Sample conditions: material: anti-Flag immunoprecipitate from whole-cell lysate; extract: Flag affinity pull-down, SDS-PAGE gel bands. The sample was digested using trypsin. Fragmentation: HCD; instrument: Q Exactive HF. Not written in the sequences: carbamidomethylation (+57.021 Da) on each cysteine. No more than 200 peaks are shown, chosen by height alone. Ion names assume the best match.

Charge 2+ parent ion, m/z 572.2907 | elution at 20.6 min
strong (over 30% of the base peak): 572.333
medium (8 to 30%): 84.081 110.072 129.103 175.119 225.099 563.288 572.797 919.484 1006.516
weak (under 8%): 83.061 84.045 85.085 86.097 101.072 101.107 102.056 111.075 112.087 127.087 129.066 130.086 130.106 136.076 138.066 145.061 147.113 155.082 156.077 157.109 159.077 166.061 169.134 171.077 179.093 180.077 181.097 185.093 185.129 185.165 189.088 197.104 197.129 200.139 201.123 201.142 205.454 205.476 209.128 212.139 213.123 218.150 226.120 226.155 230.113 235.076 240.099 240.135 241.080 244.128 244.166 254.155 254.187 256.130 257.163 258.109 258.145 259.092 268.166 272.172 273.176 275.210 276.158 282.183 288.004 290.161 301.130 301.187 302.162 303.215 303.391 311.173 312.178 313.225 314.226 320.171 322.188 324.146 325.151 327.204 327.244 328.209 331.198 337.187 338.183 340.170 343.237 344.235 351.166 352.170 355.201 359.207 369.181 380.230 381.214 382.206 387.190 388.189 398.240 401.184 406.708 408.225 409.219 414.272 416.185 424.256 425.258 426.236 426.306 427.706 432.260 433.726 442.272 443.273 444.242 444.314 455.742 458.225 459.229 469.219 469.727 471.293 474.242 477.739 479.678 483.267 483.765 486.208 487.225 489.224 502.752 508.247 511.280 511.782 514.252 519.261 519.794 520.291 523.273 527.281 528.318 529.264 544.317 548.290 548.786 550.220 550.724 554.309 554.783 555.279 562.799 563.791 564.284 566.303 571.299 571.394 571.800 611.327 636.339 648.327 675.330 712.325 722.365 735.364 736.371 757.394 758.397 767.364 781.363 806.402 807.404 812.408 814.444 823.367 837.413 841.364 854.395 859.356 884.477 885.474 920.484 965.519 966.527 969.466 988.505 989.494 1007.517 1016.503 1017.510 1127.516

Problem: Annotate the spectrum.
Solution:
| m/z | ion |
|---|---|
| 175.12 | y1 +R |
| 303.22 | y2 +K |
| 432.26 | y3 +E |
| 648.33 | y5 +TD |
| 735.36 | y6 +S |
| 806.40 | y7 +A |
| 919.48 | y8 +L |
| 1006.52 | y9 +S |
| 225.10 | b2 +HS |
| 338.18 | b3 +L |
| 409.22 | b4 +A |
| 712.33 | b7 +STD |
| 841.36 | b8 +E |
| 969.47 | b9 +K |
| 157.11 | y1-H2O |
| 988.51 | y9-H2O |
| 989.49 | y9-NH3 |
| 320.17 | b3-H2O |
| 823.37 | b8-H2O |
| 197.10 | a2 |
| 563.29 | p-H2O 2+ |
| 84.05 | immonium E-H2O |
| 84.08 | immonium K-NH3 |
| 86.10 | immonium L/I |
| 101.11 | immonium K |
| 102.06 | immonium E |
| 110.07 | immonium H |
| 112.09 | immonium R-NH3 |
| 85.09 | immonium K-NH3 13C |
| 111.08 | immonium H 13C |
| 563.79 | p-H2O 2+ 13C |
| 736.37 | y6 13C |
| 807.40 | y7 13C |
| 920.48 | y8 13C |
| 1007.52 | y9 13C |

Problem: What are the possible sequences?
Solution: HSLASTDEKR
Match probability: 99%

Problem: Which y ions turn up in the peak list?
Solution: y1, y2, y3, y5, y6, y7, y8 and y9.

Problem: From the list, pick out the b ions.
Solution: b2, b3, b4, b7, b8 and b9.